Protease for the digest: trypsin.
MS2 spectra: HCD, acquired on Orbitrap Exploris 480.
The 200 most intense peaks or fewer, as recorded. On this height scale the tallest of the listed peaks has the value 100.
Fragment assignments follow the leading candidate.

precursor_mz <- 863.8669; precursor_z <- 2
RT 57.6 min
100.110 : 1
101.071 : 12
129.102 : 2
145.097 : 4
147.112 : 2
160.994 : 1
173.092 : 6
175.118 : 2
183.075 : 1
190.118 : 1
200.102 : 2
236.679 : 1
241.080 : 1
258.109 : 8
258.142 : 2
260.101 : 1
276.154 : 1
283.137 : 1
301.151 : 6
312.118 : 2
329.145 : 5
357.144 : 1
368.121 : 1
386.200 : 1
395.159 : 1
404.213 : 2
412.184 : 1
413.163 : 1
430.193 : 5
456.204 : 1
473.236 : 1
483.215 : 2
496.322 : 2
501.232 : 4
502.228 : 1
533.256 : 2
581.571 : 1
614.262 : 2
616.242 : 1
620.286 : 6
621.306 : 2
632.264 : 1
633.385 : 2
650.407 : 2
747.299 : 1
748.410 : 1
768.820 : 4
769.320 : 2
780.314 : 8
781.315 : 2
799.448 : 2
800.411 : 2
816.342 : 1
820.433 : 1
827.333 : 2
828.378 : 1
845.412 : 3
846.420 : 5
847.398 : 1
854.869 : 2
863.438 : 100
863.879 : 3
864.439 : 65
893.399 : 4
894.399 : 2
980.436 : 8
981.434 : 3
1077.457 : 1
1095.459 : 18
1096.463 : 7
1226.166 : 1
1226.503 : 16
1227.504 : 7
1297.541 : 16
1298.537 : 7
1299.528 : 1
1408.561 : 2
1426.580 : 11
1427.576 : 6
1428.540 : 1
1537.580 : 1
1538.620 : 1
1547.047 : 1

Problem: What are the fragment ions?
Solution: 101.071: imm. Q, 129.102: y1-H2O, 145.097: a2, 147.112: y1, 173.092: b2, 200.102: internal-AQ, 258.109: internal-QE, 258.142: y2-H2O, 276.154: y2, 283.137: b3-H2O, 301.151: b3, 329.145: internal-AQE, 386.200: y3-H2O, 404.213: y3, 412.184: b4-H2O, 413.163: b4-NH3, 430.193: b4, 473.236: a5, 483.215: b5-H2O, 501.232: b5, 533.256: y4, 614.262: b6-H2O, 620.286: y5, 632.264: b6, 747.299: b7, 768.820: y13-H2O++, 769.320: y13-H2O++ 13C, 780.314: y6, 781.315: y6 13C, 854.869: parent-H2O++, 893.399: y7, 894.399: y7 13C, 980.436: y8, 981.434: y8 13C, 1077.457: y9-H2O, 1095.459: y9, 1096.463: y9 13C, 1226.503: y10, 1227.504: y10 13C, 1297.541: y11, 1298.537: y11 13C, 1408.561: y12-H2O, 1426.580: y12, 1427.576: y12 13C

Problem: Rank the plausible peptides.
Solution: TAQEAMDSLC(+57.02)SEQEK
How sure: 99%
Alternative assignments: none in contention

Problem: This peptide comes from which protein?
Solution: Probable periplasmic binding protein of glycerol tranporter (pRL90080, Q1M8Q0, Rhizobium johnstonii), residues 495 to 509 (other genes whose proteins hold it: 2).

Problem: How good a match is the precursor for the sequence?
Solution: Theory gives m/z 863.8666; the error is then +0.4 ppm.

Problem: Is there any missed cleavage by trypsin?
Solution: Count: 0.